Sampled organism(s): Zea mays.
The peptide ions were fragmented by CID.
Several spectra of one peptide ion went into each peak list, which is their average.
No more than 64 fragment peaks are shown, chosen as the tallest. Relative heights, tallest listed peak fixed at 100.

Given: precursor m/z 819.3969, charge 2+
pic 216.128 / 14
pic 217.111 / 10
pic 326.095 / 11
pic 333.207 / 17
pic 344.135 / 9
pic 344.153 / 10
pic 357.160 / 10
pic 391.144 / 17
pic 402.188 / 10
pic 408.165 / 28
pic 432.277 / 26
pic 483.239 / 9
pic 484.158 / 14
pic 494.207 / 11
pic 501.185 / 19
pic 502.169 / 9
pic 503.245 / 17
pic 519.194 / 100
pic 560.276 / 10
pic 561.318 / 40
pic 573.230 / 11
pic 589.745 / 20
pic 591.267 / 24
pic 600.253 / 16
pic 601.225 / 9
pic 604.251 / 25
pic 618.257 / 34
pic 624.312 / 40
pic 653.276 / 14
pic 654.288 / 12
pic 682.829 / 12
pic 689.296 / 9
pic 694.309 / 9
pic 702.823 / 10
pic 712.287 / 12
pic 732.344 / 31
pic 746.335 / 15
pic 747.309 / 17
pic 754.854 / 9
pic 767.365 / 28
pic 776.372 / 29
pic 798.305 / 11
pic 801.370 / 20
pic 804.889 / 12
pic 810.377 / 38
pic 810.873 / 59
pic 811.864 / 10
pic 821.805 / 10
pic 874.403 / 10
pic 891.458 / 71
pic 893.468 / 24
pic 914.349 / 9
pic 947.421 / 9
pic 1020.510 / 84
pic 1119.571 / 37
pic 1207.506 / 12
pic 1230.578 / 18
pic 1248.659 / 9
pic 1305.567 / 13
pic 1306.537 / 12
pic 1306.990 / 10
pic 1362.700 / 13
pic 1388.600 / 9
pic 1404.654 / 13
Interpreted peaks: 333.21 y3 +VSK | 432.28 y4 +V | 561.32 y5 +E | 891.46 y8 +SKD | 1020.51 y9 +E | 1119.57 y10 +V | 560.28 y10++ | 624.31 y11++ +Q | 1362.70 y12 +D | 732.34 y13++ +T | 391.14 b4 | 519.19 b5 +Q | 618.26 b6 +V | 747.31 b7 +E | 1305.57 b12 | 653.28 b12++ | 1404.65 b13 +V | 702.82 b13++ | 746.34 b14++ +S | 216.13 y2-H2O | 217.11 y2-NH3 | 1230.58 y11-NH3 | 767.37 y14-NH3++ | 501.19 b5-H2O | 502.17 b5-NH3 | 600.25 b6-H2O | 601.23 b6-NH3 | 694.31 b13-NH3++ | 810.38 precursor-H2O++ | 810.87 precursor-NH3++ | 344.14 int(DEV)
Rank 1: SSTDQVESKDEVVSK [very strong]
Elemental formula: C66H112N18O30
Monoisotopic mass: 1636.7792 Da
Matched intensity: 65%